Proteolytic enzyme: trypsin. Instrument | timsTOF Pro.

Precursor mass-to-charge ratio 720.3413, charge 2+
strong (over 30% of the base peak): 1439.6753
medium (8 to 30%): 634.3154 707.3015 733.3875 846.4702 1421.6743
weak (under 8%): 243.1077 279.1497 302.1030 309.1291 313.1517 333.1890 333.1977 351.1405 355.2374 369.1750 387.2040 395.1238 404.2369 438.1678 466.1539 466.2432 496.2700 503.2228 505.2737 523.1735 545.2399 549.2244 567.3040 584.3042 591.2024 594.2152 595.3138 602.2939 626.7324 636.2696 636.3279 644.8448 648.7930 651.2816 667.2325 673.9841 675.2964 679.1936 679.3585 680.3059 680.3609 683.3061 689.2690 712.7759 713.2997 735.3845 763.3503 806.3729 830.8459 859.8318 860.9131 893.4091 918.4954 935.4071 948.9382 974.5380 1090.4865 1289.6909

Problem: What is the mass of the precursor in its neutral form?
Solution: 1438.668 Da, i.e. (m/z − 1.00728) × 2.

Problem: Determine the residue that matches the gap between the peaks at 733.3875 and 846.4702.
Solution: Delta = 113.0827; match: leucine or isoleucine (L/I) (residue mass 113.0841).

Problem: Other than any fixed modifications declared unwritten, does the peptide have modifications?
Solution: Yes: trioxidation on C1.

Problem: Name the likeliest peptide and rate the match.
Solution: C[Trioxidation]KDAGAIVETAWK
Confidence in the match: 90%

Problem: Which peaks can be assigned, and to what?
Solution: {"y2": 333.19, "y3-NH3": 387.20, "b3": 395.12, "y3": 404.24, "b4": 466.15, "y4": 505.27, "b5": 523.17, "b11-H2O 2+": 545.24, "b6": 594.22, "y5": 634.32, "y12-NH3 2+": 636.33, "y12 2+": 644.84, "b7": 707.30, "y6": 733.39, "b8": 806.37, "y7": 846.47, "b9": 935.41, "y9": 974.54, "b11-NH3": 1090.49, "prec": 1439.68}

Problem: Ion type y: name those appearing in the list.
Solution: y2, y3, y4, y5, y6, y7, y9 and y12.

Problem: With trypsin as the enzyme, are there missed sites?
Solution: 1, located after K2.